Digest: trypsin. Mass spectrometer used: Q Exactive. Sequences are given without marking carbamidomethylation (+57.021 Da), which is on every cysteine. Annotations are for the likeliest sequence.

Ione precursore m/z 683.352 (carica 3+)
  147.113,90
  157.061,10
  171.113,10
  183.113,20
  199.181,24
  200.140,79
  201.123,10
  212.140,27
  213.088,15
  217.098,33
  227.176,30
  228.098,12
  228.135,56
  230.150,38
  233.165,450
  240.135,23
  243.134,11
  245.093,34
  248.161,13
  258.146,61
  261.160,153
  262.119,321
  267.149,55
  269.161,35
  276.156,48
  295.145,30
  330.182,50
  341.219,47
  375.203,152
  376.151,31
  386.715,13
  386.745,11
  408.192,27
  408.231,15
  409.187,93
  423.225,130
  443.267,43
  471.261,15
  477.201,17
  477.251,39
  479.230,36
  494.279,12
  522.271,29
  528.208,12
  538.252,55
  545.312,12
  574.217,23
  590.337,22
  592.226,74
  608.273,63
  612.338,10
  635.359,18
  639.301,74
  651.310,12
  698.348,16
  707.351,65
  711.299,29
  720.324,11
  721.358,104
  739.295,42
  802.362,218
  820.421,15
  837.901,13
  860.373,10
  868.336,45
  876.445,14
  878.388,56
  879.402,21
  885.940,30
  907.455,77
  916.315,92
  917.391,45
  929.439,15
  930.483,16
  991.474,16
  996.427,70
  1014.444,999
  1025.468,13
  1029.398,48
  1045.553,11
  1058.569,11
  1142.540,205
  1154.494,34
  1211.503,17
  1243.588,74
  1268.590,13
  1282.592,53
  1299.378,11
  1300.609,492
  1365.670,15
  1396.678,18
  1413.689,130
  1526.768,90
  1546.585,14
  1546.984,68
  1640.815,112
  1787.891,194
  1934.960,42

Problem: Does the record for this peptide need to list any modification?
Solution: No, there is none to report.

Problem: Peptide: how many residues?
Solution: Residues: 17.

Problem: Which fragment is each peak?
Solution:
y1: 147.113
y2: 276.156
y3: 423.225
y4: 538.252
y5: 639.301
y6: 802.362
y7: 917.391
y8: 1014.444
y9: 1142.540
y10: 1243.588
y11: 1300.609
y12: 1413.689
y12^2: 707.351
y13: 1526.768
y14: 1640.815
y15: 1787.891
y16: 1934.960
b2: 261.160
b3: 408.231
b4: 522.271
b5: 635.359
y2-18: 258.146
y8-18: 996.427
y11-18: 1282.592
y12-17: 1396.678
y12-18^2: 698.348
y15-17^2: 885.940
a2: 233.165
a4: 494.279
internal LG: 171.113
internal LL-28: 199.181
internal NL-28: 200.140
internal TK-18: 212.140
internal PD: 213.088
internal LL: 227.176
internal NL: 228.135
internal TK: 230.150
internal FN: 262.119
internal FF-28: 267.149
internal FF: 295.145
internal NLL: 341.219
internal FNL: 375.203
internal PDY: 376.151
internal FFN: 409.187
internal PDYT: 477.201
internal PDYTD: 592.226
internal PDYTDF: 739.295

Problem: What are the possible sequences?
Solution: LFFNLLGTKPDYTDFEK
P(correct): 0.99

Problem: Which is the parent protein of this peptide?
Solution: Phenylalanine--tRNA ligase beta subunit (pheT, A0A0B7GSH2, Treponema phagedenis), residues 31 to 47.

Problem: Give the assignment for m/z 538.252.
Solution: What appears at m/z 538.252 is y4, namely the last 4 residues (DFEK), charge 1+.

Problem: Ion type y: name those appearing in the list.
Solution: y1, y2, y3, y4, y5, y6, y7, y8, y9, y10, y11, y12, y13, y14, y15 and y16.